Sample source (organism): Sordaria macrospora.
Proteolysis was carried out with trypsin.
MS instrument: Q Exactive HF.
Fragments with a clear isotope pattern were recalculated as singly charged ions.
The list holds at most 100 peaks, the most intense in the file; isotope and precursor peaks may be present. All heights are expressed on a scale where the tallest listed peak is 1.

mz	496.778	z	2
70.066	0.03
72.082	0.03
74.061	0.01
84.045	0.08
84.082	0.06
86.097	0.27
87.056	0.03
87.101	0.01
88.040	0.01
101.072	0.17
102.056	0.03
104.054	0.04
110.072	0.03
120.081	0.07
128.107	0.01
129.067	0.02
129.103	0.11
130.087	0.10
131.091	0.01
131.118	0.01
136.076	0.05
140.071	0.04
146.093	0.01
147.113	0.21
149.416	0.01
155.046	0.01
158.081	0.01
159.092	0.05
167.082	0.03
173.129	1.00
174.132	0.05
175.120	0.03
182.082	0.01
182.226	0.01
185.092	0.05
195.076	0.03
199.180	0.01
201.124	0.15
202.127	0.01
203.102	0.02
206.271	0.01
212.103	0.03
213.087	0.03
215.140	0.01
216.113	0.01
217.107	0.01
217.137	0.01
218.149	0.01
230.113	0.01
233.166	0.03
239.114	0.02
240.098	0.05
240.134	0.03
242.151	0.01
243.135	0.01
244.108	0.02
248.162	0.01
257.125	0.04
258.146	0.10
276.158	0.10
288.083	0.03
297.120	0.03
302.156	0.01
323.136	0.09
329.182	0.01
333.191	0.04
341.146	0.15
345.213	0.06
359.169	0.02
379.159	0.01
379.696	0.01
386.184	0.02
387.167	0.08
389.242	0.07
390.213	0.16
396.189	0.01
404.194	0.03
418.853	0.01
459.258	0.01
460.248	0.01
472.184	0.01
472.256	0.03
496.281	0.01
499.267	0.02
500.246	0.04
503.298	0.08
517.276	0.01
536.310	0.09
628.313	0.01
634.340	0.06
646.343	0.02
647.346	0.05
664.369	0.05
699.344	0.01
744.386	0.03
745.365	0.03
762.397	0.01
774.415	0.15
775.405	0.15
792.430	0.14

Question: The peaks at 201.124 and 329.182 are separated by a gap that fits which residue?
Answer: Here the gap is 128.058, a match for glutamine (Q) with its residue mass of 128.059.

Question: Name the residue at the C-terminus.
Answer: Lysine [K].

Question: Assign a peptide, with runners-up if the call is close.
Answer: SLQQFIEK
Confidence: strong, 90%

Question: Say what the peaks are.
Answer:
ion	m/z
y1	147.113
y2	276.158
y3	389.242
y4	536.310
y5	664.369
y6	792.430
b2	201.124
b3	329.182
y1-H2O	129.103
y1-NH3	130.087
y2-H2O	258.146
y5-NH3	647.346
y6-H2O	774.415
y6-NH3	775.405
a2	173.129
internal IE-CO	215.140
internal LQ	242.151
internal IE	243.135
internal QQ	257.125
internal QQF	404.194
internal LQQF	517.276
imm. E-H2O	84.045
imm. K-NH3	84.082
imm. L/I	86.097
imm. Q	101.072
imm. E	102.056
imm. F	120.081
imm. L/I isotope	87.101
y1-NH3 isotope	131.091
a2 isotope	174.132
b2 isotope	202.127

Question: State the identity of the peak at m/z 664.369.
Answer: m/z 664.369, ion y5, the last 5 residues (QFIEK), charge 1+.

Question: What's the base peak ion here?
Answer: The annotation at m/z 173.129 is a2, which stands for the first 2 residues (SL), charge 1+, minus CO.

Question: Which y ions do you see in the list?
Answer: y1, y2, y3, y4, y5 and y6.